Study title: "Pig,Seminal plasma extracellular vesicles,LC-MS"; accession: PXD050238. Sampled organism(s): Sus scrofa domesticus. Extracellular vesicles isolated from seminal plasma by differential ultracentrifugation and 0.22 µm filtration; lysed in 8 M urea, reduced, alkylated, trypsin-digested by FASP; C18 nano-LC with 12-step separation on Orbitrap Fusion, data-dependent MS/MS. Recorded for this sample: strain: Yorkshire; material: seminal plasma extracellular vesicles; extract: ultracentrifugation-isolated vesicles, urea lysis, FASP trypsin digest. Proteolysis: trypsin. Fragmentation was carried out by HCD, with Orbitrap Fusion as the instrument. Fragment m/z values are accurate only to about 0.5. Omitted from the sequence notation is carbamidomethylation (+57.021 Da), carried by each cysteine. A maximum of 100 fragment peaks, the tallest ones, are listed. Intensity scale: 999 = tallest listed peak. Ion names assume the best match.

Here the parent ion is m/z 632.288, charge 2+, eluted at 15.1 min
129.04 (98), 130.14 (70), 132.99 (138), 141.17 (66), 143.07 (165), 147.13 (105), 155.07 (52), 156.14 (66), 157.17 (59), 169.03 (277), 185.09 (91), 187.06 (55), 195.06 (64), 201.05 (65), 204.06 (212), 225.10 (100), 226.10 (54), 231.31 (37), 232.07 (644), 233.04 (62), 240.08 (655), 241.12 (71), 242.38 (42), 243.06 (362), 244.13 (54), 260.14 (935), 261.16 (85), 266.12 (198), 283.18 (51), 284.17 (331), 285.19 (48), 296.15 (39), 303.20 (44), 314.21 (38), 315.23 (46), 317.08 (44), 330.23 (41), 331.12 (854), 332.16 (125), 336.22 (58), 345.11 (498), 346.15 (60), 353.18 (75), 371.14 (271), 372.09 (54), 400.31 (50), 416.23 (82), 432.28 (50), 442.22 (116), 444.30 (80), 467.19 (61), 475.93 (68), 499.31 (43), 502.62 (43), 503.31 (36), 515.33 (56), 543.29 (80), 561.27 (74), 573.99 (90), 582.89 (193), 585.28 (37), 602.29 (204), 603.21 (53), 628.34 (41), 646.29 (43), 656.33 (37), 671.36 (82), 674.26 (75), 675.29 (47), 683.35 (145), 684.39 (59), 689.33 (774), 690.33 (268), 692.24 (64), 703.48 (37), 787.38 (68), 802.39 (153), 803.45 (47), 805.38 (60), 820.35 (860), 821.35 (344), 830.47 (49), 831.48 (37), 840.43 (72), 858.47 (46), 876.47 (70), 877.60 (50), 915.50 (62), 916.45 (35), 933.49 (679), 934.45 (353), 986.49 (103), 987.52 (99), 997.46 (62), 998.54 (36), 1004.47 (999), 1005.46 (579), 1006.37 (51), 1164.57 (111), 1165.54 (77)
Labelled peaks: [(129.04, "y1-H2O"), (147.13, "y1"), (232.07, "a2"), (260.14, "b2"), (266.12, "y2-H2O"), (284.17, "y2"), (303.20, "a3"), (331.12, "b3"), (345.11, "y6^2+"), (353.18, "y3-H2O"), (371.14, "y3"), (372.09, "y3 iso1"), (416.23, "a4"), (442.22, "y4"), (444.30, "b4"), (467.19, "y8^2+"), (573.99, "y10-H2O^2+"), (582.89, "y10^2+"), (585.28, "y5-NH3"), (602.29, "y5"), (603.21, "y5 iso1"), (671.36, "y6-H2O"), (689.33, "y6"), (690.33, "y6 iso1"), (802.39, "y7-H2O"), (803.45, "y7-H2O iso1"), (820.35, "y7"), (821.35, "y7 iso1"), (915.50, "y8-H2O"), (933.49, "y8"), (934.45, "y8 iso1"), (986.49, "y9-H2O"), (1004.47, "y9"), (1005.46, "y9 iso1"), (1164.57, "y10"), (1165.54, "y10 iso1")]
Call: VCALMSCASHK, very high
Mods: only the fixed ones
Calculated mass: 1262.5570 Da
Share of listed intensity explained: 67%
Residues whose order the peaks leave open: none